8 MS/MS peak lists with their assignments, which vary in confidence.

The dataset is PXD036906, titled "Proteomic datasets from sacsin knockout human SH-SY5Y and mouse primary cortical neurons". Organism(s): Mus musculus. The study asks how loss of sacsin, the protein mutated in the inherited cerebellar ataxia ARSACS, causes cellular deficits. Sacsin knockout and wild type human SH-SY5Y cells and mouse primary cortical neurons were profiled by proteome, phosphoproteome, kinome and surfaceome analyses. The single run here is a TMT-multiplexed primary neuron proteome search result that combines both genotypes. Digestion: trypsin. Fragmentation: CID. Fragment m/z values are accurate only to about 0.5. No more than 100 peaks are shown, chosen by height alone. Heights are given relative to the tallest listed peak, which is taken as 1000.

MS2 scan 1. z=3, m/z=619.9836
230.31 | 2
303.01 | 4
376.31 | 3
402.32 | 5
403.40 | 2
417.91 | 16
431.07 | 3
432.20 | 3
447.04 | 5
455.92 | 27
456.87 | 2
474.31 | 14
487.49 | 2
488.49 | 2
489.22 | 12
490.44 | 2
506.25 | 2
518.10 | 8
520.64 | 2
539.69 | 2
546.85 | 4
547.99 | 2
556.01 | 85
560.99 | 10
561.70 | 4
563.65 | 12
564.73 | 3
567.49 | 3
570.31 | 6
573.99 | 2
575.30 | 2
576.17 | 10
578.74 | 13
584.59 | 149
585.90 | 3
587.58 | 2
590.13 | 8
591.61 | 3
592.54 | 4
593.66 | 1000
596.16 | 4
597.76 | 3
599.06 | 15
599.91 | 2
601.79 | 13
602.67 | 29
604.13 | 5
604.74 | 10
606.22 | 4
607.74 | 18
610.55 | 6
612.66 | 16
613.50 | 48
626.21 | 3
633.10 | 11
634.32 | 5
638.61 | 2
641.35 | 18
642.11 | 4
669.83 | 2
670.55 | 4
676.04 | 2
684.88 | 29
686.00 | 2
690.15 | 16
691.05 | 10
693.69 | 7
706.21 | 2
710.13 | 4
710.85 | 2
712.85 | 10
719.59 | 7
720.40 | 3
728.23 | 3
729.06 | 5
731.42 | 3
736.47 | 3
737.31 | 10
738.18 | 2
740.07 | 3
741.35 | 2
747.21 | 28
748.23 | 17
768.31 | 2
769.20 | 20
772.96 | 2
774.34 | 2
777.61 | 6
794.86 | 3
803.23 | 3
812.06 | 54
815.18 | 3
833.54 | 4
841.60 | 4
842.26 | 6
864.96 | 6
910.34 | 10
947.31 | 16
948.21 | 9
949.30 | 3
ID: [TMT6plex]-GTSDFPLYGGGSSVQR picked at isotope +1
Match probability: 90%
Labelled peaks:
747.21: y8
455.92: y9++
556.01: b8++
584.59: b9++
684.88: b12++
613.50: parent-H2O+++
748.23: y8 isotope

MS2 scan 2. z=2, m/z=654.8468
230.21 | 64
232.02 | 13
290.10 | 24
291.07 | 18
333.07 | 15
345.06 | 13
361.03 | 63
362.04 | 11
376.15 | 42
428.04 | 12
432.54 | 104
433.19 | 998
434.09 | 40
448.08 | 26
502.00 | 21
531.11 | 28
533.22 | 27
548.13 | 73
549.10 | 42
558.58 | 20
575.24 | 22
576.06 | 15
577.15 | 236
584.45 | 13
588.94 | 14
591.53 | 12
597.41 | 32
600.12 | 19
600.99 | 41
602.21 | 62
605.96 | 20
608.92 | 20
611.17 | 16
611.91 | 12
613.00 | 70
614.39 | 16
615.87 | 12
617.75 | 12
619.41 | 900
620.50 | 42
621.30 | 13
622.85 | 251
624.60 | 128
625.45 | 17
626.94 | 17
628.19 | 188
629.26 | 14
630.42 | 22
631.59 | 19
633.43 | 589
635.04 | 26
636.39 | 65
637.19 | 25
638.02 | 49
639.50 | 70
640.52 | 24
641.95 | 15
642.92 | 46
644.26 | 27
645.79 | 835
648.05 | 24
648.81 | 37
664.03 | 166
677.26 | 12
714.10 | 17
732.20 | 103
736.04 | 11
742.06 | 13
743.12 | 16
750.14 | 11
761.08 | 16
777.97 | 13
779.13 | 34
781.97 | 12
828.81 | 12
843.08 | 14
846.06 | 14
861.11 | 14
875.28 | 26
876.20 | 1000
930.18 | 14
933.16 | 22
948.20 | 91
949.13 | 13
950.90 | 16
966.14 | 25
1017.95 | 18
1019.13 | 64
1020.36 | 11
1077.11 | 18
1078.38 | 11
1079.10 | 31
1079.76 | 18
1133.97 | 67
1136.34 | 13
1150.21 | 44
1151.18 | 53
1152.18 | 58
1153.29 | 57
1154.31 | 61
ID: [TMT6plex]-MSESPN[Deamidated]GK[TMT6plex]
Match probability: 99%
Labelled peaks:
376.15: y1
433.19: y2
548.13: y3
732.20: y5
948.20: y7
361.03: b1
448.08: b2
577.15: b3
664.03: b4
876.20: b6
933.16: b7
531.11: y3-NH3
628.19: y4-NH3
645.79: parent-H2O++
362.04: b1 isotope
434.09: y2 isotope
629.26: y4-NH3 isotope
949.13: y7 isotope

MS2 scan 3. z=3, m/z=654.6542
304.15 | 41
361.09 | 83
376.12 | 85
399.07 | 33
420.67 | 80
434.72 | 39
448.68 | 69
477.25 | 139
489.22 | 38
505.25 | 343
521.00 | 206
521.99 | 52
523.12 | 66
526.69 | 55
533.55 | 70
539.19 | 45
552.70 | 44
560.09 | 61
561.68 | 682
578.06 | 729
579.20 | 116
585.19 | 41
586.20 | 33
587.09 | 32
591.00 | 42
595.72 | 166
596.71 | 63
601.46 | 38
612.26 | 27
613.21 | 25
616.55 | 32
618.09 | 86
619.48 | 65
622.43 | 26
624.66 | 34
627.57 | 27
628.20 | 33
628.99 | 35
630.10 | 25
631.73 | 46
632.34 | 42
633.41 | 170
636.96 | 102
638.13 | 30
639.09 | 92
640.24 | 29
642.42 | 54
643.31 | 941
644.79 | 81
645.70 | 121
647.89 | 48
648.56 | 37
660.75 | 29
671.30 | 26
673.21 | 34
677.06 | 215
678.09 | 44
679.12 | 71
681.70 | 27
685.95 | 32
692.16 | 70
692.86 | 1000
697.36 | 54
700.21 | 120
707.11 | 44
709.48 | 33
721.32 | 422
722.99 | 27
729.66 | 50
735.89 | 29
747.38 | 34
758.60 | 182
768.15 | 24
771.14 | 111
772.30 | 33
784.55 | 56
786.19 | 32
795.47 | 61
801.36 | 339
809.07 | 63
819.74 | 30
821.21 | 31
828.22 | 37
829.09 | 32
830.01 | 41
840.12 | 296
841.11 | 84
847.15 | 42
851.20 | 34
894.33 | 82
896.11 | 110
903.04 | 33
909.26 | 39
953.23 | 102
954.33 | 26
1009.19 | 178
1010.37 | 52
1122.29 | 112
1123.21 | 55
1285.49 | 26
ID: [TMT6plex]-YSN[Deamidated]SDVIIYVGC[Carbamidomethyl]GER
Match probability: 95%
Labelled peaks:
361.09: y3
521.00: y4
578.06: y5
677.06: y6
840.12: y7
420.67: y7++
953.23: y8
477.25: y8++
533.55: y9++
896.11: b6
1009.19: b7
505.25: b7++
1122.29: b8
561.68: b8++
1285.49: b9
643.31: b9++
692.86: b10++
721.32: b11++
801.36: b12++
894.33: b14++
521.99: y4 isotope
579.20: y5 isotope
678.09: y6 isotope
841.11: y7 isotope
954.33: y8 isotope
1010.37: b7 isotope
1123.21: b8 isotope

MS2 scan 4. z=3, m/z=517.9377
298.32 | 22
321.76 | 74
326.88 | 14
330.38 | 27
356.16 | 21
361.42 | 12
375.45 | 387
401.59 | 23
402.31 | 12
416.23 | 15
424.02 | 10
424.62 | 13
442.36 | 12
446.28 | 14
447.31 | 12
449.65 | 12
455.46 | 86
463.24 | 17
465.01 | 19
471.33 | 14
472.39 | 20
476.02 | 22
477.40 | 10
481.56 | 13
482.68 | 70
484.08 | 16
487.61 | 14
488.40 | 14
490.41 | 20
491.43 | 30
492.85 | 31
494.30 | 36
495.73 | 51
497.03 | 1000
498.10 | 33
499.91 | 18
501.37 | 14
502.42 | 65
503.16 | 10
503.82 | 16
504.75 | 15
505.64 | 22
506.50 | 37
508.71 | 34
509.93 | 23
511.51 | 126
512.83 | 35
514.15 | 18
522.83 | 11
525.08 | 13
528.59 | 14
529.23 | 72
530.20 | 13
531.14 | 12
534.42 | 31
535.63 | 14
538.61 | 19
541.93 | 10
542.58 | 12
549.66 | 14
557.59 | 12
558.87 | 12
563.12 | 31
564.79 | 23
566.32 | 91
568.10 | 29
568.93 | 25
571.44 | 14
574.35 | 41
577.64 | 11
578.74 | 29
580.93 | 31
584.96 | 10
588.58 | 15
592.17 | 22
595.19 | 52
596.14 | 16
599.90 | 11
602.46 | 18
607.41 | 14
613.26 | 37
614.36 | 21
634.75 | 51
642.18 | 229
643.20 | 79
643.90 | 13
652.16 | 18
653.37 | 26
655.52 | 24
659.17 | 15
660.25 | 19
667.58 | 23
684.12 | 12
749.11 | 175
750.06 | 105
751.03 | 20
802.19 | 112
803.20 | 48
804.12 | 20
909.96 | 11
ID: [TMT6plex]-ADLLC[Carbamidomethyl]PGPEHGR picked at isotope +1
Match probability: 99%
Labelled peaks:
595.19: y5
749.11: y7
375.45: y7++
455.46: y8++
568.10: y10++
529.23: b3
642.18: b4
802.19: b5
530.20: b3 isotope
596.14: y5 isotope
643.20: b4 isotope
750.06: y7 isotope
803.20: b5 isotope

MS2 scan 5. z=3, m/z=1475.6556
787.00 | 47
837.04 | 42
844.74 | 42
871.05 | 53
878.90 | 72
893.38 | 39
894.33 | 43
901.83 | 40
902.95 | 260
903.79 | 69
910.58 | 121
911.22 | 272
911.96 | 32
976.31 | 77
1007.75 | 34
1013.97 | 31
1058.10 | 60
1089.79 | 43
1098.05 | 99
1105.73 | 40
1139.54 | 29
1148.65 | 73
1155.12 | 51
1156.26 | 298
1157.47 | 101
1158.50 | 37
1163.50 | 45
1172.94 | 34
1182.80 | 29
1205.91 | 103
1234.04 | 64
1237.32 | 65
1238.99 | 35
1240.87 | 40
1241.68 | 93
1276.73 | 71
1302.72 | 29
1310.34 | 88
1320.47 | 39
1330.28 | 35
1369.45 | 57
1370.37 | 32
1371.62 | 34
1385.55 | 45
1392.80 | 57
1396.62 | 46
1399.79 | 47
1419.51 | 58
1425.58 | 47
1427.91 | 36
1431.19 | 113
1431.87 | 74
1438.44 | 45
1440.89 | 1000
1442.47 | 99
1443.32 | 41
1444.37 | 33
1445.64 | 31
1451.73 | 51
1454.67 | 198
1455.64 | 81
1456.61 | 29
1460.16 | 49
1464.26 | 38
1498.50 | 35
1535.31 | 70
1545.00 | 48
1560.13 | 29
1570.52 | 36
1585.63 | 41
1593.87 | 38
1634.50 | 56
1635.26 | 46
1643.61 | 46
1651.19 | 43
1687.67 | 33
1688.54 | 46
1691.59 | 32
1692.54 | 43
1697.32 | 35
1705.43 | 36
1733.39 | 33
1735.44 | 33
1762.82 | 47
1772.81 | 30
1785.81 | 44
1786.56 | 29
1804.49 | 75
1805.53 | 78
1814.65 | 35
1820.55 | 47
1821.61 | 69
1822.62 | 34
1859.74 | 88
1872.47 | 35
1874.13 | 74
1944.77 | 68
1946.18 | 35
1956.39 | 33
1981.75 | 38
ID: [TMT6plex]-LGLGIDEDDPTVDDTSAAVTEEM[Oxidation]PPLEGDDDTSRMEEVD picked at isotope +1
Match probability: 60%
Next best: [TMT6plex]-LGLGIDEDDPTVDDTSAAVTEEMPPLEGDDDTSRM[Oxidation]EEVD picked at isotope +1 (confidence 25%)
The doubt is over which residue is modified.
Labelled peaks (best match):
902.95: y16++
1156.26: y20++
1205.91: y21++
1585.63: y29++
1956.39: y36++
1454.67: b12
1785.81: b15
1310.34: b23++
1139.54: b9-H2O
1455.64: b12 isotope

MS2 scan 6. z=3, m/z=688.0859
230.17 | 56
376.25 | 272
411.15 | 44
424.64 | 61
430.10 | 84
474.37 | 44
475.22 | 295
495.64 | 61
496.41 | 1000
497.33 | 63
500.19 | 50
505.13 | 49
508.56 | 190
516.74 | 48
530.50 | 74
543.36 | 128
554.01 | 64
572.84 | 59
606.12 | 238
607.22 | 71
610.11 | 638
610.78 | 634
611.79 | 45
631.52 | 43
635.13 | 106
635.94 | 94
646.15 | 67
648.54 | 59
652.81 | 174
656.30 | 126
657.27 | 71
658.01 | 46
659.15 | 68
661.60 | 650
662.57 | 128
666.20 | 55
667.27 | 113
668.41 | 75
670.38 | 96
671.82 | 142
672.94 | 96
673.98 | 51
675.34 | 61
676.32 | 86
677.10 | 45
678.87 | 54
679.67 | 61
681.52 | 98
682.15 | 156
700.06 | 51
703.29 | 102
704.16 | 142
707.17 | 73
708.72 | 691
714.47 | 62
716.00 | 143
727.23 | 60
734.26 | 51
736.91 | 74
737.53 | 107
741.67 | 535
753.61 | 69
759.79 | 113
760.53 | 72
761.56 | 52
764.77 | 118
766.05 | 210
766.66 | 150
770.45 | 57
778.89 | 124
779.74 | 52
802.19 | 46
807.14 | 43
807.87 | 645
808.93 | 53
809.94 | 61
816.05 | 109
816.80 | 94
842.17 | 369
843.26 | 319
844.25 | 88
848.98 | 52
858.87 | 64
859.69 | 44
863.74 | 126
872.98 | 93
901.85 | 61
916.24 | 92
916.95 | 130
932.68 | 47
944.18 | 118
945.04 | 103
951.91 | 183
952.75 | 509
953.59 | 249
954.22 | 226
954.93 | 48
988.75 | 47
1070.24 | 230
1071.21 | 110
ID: [TMT6plex]-SLLLADLDK[TMT6plex]EEK[TMT6plex] picked at isotope +1
Match probability: 99%
Labelled peaks:
376.25: y1
505.13: y2
496.41: y4++
610.11: y6++
703.29: y8++
759.79: y9++
872.98: y11++
430.10: b2
656.30: b4
727.23: b5
842.17: b6
1070.24: b8
778.89: b10++
681.52: parent-H2O+++
657.27: b4 isotope
1071.21: b8 isotope

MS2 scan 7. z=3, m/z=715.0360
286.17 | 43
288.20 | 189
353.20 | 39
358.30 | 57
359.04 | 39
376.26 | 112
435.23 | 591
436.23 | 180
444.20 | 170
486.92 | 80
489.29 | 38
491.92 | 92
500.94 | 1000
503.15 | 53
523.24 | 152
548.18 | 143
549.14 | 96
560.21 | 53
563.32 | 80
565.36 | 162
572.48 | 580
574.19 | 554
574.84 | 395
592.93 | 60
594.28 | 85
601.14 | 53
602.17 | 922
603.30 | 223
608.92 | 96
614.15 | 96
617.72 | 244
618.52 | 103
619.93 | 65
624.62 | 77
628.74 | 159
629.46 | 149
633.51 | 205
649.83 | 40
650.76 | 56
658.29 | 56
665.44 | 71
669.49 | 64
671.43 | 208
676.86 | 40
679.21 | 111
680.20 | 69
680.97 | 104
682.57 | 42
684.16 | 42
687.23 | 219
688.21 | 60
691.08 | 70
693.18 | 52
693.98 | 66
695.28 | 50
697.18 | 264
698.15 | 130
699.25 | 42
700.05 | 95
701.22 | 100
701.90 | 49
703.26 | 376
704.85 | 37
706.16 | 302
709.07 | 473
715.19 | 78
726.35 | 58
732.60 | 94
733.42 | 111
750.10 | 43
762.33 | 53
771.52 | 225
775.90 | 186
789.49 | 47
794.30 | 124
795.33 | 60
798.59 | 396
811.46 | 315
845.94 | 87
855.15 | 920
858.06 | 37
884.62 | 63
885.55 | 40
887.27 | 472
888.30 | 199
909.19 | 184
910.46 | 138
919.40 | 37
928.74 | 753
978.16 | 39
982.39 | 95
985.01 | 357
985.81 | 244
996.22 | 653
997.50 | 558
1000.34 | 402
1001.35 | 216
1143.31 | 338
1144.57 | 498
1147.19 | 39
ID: [TMT6plex]-ESGVIN[Deamidated]GLFSDDMLFLR
Match probability: 95%
Labelled peaks:
288.20: y2
435.23: y3
548.18: y4
679.21: y5
794.30: y6
909.19: y7
996.22: y8
1143.31: y9
572.48: y9++
628.74: y10++
771.52: y13++
359.04: b1
503.15: b3
602.17: b4
887.27: b7
1000.34: b8
500.94: b8++
574.19: b9++
617.72: b10++
732.60: b12++
798.59: b13++
855.15: b14++
928.74: b15++
985.01: b16++
697.18: b5-H2O
982.39: b8-H2O
565.36: b9-H2O++
608.92: b10-H2O++
845.94: b14-H2O++
687.23: a5
709.07: parent-H2O+++
436.23: y3 isotope
603.30: b4 isotope
698.15: b5-H2O isotope
795.33: y6 isotope
888.30: b7 isotope
1001.35: b8 isotope

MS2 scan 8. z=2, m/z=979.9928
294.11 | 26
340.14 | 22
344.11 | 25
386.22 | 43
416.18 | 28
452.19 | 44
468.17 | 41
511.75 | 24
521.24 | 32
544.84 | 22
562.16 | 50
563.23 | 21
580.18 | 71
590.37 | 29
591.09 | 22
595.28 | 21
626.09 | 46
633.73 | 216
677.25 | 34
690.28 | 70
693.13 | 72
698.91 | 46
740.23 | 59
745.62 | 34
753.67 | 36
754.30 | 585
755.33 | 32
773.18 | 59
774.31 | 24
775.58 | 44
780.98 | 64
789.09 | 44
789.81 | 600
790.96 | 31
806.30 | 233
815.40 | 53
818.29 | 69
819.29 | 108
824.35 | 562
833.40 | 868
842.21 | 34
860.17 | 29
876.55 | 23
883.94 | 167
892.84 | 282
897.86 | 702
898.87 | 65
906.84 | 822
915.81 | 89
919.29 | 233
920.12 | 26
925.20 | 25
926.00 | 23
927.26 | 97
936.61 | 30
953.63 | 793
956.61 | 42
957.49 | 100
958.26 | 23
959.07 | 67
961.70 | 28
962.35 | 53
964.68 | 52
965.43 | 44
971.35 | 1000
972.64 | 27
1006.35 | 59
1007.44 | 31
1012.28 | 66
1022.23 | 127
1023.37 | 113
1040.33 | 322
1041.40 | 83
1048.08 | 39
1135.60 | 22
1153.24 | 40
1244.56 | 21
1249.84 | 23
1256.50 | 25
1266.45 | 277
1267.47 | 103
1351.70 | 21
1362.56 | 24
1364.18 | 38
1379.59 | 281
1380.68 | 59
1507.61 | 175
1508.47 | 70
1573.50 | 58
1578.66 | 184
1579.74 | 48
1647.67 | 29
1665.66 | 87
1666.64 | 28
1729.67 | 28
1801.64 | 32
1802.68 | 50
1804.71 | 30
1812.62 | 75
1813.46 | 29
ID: [TMT6plex]-RFGSEFSPELQASFQ
Match probability: 99%
Labelled peaks:
294.11: y2
452.19: y4
580.18: y5
693.13: y6
919.29: y8
1006.35: y9
1573.50: y14
386.22: b1
677.25: b4
806.30: b5
1040.33: b7
1266.45: b9
633.73: b9++
1379.59: b10
1507.61: b11
754.30: b11++
1578.66: b12
789.81: b12++
1665.66: b13
833.40: b13++
906.84: b14++
1362.56: b10-NH3
1647.67: b13-H2O
824.35: b13-H2O++
897.86: b14-H2O++
920.12: y8 isotope
1007.44: y9 isotope
1041.40: b7 isotope
1267.47: b9 isotope
1380.68: b10 isotope
1508.47: b11 isotope
1579.74: b12 isotope
1666.64: b13 isotope